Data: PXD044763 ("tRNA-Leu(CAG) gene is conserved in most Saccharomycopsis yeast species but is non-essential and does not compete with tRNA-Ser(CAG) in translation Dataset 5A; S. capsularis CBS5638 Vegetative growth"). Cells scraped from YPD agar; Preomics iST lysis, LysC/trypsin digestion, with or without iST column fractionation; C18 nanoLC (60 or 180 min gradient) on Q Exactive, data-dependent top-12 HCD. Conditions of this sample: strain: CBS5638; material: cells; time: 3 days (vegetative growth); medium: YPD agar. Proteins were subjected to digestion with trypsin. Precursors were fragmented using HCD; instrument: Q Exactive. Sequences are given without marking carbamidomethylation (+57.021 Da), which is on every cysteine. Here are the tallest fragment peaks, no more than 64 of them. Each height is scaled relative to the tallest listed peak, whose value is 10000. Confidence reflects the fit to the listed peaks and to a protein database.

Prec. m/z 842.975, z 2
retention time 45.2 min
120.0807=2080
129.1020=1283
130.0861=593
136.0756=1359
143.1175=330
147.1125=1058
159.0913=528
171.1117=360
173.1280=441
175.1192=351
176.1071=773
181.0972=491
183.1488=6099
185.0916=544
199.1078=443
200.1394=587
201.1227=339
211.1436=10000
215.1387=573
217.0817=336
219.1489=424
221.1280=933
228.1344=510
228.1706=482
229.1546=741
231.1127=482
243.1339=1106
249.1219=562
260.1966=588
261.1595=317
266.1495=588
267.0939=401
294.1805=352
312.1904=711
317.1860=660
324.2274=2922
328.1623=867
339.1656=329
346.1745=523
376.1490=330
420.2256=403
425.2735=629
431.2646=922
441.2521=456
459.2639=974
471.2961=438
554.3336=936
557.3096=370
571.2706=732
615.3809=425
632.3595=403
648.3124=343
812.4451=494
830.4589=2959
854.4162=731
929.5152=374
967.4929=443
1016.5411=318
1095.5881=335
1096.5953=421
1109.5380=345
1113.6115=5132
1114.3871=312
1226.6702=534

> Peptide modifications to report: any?
No.

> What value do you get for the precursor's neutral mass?
1683.935 Da = 2 × (m/z − 1.00728).

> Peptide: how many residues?
Peptide length = 16 residues.

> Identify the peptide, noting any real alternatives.
- FTPLLPSVPTGTVDLK, probability 99%

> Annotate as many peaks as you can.
m/z 147.11: y1
m/z 260.20: y2
m/z 632.36: y6
m/z 830.46: y8
m/z 1113.61: y11
m/z 557.31: y11^2
m/z 249.12: b2
m/z 346.17: b3
m/z 459.26: b4
m/z 129.10: y1-H2O
m/z 130.09: y1-NH3
m/z 812.45: y8-H2O
m/z 1096.60: y11-NH3
m/z 231.11: b2-H2O
m/z 328.16: b3-H2O
m/z 441.25: b4-H2O
m/z 554.33: b5-H2O
m/z 221.13: a2
m/z 431.26: a4
m/z 294.18: internal-TPL-H2O
m/z 312.19: internal-TPL
m/z 324.23: internal-PLL
m/z 425.27: internal-TPLL
m/z 571.27: internal-PTGTVD
m/z 120.08: imm. F

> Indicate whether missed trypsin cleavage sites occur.
None present.

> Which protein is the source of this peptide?
NADH:ubiquinone reductase (non-electrogenic) (DASC09_038460, A0AAV5QP78, Saccharomycopsis crataegensis), residues 130 to 145.